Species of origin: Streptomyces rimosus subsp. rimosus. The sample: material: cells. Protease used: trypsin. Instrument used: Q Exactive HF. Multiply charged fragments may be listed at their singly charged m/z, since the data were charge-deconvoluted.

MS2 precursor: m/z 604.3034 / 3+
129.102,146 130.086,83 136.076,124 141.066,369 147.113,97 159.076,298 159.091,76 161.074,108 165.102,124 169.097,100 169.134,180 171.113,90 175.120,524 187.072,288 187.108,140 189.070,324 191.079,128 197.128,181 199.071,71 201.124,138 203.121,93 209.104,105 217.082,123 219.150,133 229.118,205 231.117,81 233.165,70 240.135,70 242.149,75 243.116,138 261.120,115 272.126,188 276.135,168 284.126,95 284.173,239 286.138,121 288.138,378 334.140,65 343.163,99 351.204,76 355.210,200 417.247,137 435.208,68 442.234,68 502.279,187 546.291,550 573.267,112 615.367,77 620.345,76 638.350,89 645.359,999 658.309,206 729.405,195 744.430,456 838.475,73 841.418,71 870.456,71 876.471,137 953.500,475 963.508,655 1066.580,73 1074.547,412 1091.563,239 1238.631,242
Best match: ADVGMVFQSFNLFAHK [99%]
Error: +0.6 ppm; Intensity explained: 41%; Bonds covered: 13 of 15; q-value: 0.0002; Source protein: Glutamine transport ATP-binding protein GlnQ (glnQ4, A0ABY3YYH6); Position in protein: 96-111; Stretches of unproven order: A1-D2, M5-V6
Annotated peaks:
| m/z | ion |
|---|---|
| 963.51 | y8 |
| 546.29 | y9++ |
| 1074.55 | y9-NH3 |
| 288.14 | internal-VGM |
| 159.08 | a2 |
| 187.07 | b2 |
| 1238.63 | y10 |
| 284.17 | y2 |
| 1091.56 | y9 |
| 355.21 | y3 |
| 729.41 | y6 |
| 272.13 | internal-DVG |
| 502.28 | y4 |
| 129.10 | y1-H2O |
| 876.47 | y7 |
| 286.14 | b3 |
| 573.27 | b6 |
| 343.16 | b4 |
| 147.11 | y1 |
| 130.09 | y1-NH3 |
| 615.37 | y5 |
| 435.21 | internal-GMVF |